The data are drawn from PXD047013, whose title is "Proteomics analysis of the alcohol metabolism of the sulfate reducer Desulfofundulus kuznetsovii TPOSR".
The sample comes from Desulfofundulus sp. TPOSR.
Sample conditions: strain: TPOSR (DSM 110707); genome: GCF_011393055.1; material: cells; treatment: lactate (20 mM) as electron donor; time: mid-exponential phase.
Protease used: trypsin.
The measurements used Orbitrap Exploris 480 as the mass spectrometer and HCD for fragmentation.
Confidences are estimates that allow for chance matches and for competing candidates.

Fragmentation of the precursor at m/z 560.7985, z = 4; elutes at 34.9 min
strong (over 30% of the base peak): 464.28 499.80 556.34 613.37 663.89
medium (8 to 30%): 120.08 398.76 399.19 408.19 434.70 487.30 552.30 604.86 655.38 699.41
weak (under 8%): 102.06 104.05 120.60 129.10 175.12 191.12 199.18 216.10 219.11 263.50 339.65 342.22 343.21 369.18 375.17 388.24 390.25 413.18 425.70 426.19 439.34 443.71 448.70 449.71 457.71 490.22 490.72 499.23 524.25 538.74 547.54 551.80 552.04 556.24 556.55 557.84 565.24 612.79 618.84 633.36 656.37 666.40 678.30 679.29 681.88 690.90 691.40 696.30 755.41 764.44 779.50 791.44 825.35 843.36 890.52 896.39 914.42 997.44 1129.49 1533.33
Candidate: EKEHGDFATNLAMLLARPAR, 99%
Molecular formula: C97H158N30O29S; Explained intensity: 74%; Cleavages seen: 12 of 19; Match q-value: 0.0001; Precursor neutral mass: 2239.165 Da; Order not shown by the fragments: E1-H4, G5-D6, L15-R17, P18-A19
Fragment assignments: a1 102.06, imm. M 104.05, imm. F 120.08, y1 175.12, internal FA-CO 191.12, internal TN 216.10, internal FA 219.11, b6-H2O 2+ 339.65, y6 2+ 342.22, y3 343.21, b3-H2O 369.18, y7-NH3 2+ 390.25, y7 2+ 398.76, b7-H2O 2+ 413.18, b8-H2O 2+ 448.70, b8 2+ 457.71, y8 2+ 464.28, b9-H2O 2+ 499.23, y9 2+ 499.80, b4 524.25, b10-H2O 2+ 556.24, y10 2+ 556.34, p-NH3 4+ 556.55, b10 2+ 565.24, y11-NH3 2+ 604.86, b11-H2O 2+ 612.79, y11 2+ 613.37, y12-NH3 2+ 655.38, y12 2+ 663.89, y6-NH3 666.40, b6-H2O 678.30, y13-NH3 2+ 690.90, y13-NH3 2+ M+1 691.40, b6 696.30, y13 2+ 699.41, y14-NH3 2+ 764.44, y7-NH3 779.50, b7-H2O 825.35, b7 843.36, b8-H2O 896.39, b9-H2O 997.44, b10 1129.49